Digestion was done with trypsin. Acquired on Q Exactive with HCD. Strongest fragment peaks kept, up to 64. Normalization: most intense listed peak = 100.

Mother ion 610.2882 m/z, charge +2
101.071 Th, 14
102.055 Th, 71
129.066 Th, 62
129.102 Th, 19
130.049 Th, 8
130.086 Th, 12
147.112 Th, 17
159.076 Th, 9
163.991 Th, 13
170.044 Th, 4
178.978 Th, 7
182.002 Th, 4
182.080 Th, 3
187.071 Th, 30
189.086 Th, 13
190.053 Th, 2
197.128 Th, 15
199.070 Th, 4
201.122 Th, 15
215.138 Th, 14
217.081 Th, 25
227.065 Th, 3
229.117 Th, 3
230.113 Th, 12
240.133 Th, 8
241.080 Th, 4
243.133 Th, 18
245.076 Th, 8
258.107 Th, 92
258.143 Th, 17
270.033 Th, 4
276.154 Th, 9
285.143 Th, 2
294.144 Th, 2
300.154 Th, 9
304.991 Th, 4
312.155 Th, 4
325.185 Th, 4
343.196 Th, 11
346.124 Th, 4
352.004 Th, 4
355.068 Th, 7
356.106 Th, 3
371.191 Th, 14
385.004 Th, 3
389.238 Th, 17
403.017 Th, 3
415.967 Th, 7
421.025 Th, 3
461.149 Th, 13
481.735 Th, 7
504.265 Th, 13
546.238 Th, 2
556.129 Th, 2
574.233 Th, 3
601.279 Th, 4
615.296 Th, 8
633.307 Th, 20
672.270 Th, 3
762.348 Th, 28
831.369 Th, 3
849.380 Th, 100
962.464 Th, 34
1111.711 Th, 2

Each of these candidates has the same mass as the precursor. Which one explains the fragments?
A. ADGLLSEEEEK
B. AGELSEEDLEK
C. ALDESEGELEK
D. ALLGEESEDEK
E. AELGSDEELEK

Option: B; peptide: AGELSEEDLEK. b and y ions with a match: 3 for A, 12 for B, 4 for C, 2 for D and 6 for E.

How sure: 0.99
Peak labels:
101.071 → a(2)
102.055 → imm. E
129.066 → b(2)
129.102 → y(1)-H2O
130.086 → y(1)-NH3
147.112 → y(1)
159.076 → GE-CO internal
187.071 → GE internal
189.086 → SE-CO internal
199.070 → SE-H2O internal
201.122 → LS internal
215.138 → EL-CO internal
217.081 → SE internal
227.065 → ED-H2O internal
229.117 → DL internal
230.113 → a(3)
243.133 → EL internal
245.076 → ED internal
258.107 → b(3)
258.143 → y(2)-H2O
276.154 → y(2)
300.154 → GEL internal
343.196 → a(4)
346.124 → SEE internal
371.191 → b(4)
389.238 → y(3)
461.149 → SEED internal
481.735 → y(8) 2+
504.265 → y(4)
601.279 → parent-H2O 2+
615.296 → y(5)-H2O
633.307 → y(5)
762.348 → y(6)
831.369 → y(7)-H2O
849.380 → y(7)
962.464 → y(8)